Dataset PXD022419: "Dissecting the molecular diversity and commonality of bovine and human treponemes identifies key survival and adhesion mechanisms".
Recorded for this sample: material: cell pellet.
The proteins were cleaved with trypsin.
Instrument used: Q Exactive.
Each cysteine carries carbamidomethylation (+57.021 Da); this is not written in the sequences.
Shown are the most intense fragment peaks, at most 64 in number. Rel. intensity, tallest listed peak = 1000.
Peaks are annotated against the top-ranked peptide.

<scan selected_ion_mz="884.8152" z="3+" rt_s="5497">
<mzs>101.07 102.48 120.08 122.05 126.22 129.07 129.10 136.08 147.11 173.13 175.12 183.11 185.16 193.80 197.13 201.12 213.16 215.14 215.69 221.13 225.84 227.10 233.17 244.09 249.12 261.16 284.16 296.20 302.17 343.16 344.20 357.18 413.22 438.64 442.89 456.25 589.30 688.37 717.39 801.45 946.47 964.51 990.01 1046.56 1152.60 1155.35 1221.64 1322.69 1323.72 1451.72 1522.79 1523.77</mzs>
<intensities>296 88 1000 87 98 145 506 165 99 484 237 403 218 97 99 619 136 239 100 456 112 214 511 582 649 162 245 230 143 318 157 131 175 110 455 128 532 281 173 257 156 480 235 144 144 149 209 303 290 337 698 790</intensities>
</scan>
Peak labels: 175.12 y1 +R; 589.30 y5; 688.37 y6 +V; 801.45 y7 +L; 964.51 y8 +Y; 1221.64 y10 +EK; 1322.69 y11 +T; 1451.72 y12 +E; 1522.79 y13 +A; 201.12 b2 +IS; 717.39 y12-H2O++; 183.11 b2-H2O; 296.20 b3-H2O; 173.13 a2; 185.16 IV-CO internal; 197.13 LT-H2O internal; 213.16 IV internal; 215.14 LT internal; 221.13 TF-CO internal; 233.17 FI-CO internal; 244.09 DQ internal; 249.12 TF internal; 261.16 FI internal; 284.16 SLT-H2O internal; 302.17 SLT internal; 343.16 VDQ internal; 357.18 DQI internal; 101.07 immonium Q; 120.08 immonium F; 136.08 immonium Y
Best candidate: ISLTFIVDQIAETEKYLVSNNVR
How sure: 90%
Monoisotopic mass: 2651.4170 Da
Precursor error: +2.5 ppm
Share of listed intensity explained: 70%
Cleavages seen: 10 of 22
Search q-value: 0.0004
From protein: Glyoxalase family protein (FUT82_05250, A0A0B7GVR9)
Location: 68-90
Measured neutral mass: 2651.424 Da